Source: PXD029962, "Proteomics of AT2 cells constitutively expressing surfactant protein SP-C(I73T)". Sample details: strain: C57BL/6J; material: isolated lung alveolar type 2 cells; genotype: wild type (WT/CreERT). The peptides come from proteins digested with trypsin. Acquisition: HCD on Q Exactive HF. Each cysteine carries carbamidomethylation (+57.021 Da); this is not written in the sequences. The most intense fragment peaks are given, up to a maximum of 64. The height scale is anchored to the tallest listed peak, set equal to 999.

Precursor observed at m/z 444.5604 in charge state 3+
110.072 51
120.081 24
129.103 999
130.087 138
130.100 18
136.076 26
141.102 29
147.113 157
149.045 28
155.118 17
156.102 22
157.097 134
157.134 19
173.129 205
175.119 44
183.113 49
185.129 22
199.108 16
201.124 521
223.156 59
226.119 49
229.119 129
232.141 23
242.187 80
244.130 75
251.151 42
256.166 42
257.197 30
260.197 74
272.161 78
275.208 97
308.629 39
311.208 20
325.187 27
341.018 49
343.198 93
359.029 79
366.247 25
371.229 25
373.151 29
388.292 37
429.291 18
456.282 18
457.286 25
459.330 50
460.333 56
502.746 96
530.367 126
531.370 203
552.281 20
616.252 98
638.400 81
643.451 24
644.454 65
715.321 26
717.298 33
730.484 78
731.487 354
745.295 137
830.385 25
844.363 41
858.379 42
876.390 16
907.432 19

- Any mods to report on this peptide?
  No, none.

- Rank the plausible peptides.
  - DLVPSRCDELK [high]

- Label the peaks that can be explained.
  y1-H2O (129.103) | a2 (201.124) | y1 (147.113) | y1-NH3 (130.087) | int. PSRCDE (745.295) | b2 (229.119) | int. PSRCD (616.252) | y8++ (502.746) | y2-H2O (242.187) | y2 (260.197) | y3-H2O (371.229) | y9++ (552.281) | y7 (907.432)

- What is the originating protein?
  GDH/6PGL endoplasmic bifunctional protein (H6pd, Q8CFX1), residues 86 to 96.

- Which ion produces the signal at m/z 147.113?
  For m/z 147.113, the assignment is y1: the last residue (K), charge 1+.